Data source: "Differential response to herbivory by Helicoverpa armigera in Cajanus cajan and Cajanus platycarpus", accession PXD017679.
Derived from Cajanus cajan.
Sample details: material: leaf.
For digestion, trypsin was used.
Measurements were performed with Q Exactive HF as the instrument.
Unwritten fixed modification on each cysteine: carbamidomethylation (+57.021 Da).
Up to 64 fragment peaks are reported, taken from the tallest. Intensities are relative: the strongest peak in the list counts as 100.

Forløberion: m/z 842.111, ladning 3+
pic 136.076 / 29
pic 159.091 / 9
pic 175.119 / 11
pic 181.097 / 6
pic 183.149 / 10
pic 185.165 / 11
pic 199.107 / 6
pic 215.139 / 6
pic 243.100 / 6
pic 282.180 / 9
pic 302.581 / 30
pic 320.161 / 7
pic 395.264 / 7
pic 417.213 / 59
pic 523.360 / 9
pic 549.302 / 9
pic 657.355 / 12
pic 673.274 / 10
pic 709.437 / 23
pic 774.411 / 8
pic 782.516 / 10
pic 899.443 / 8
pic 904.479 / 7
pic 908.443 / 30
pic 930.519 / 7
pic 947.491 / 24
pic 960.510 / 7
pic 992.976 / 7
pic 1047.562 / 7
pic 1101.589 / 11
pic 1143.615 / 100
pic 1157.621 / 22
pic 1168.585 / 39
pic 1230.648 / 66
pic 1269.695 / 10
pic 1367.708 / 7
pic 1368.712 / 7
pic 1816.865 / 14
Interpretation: KPIALWPGMYHSPVTTALWEAR [0.90]
Molecular formula: C119H178N30O29S
Intensity explained: 57%
Cleavages seen: 7 of 21
Species: Cajanus cajan
Observed mass: 2523.311 Da
Order not shown by the fragments: K1-L5, P7-Y10, P13-V14, T15-A21
Ion assignments:
m/z 1143.615: y10
m/z 1230.648: y11
m/z 908.443: y16(2+)
m/z 136.076: immonium Y
m/z 947.491: y8
m/z 709.437: b6
m/z 1157.621: b10
m/z 175.119: y1
m/z 673.274: internal PGMYHS
m/z 523.360: b5
m/z 282.180: internal PIA
m/z 159.091: immonium W
m/z 899.443: y16-H2O(2+)
m/z 992.976: y17-NH3(2+)
m/z 1368.712: y12 isotope
m/z 395.264: internal PIAL
m/z 1367.708: y12